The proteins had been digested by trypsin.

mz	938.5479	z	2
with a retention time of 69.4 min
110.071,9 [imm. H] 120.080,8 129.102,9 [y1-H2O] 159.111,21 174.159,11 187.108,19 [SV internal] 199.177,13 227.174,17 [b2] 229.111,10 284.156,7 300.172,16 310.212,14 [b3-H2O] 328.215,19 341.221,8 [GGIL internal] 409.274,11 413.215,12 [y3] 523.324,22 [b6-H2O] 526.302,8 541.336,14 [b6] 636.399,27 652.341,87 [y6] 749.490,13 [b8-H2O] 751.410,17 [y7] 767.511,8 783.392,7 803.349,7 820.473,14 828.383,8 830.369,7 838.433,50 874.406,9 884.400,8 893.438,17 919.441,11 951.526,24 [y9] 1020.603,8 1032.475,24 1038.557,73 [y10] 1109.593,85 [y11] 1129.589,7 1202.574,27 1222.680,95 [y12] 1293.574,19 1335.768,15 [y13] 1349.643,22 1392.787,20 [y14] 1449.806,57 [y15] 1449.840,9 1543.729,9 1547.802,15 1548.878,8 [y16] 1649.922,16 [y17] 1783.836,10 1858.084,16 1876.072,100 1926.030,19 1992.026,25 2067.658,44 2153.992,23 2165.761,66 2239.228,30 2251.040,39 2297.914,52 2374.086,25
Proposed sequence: LLTVGGILASISVPAAHEK
Probability correct: 0.99
Modified residues: none; Elemental formula: C85H146N22O25; Monoisotopic mass: 1875.0829 Da; Error: -0.9 ppm; Intensity explained: 42%; Bonds covered: 12 of 18; Measured neutral mass: 1875.081 Da; Residues whose order the peaks leave open: I11-S12, P14-A16, H17-K19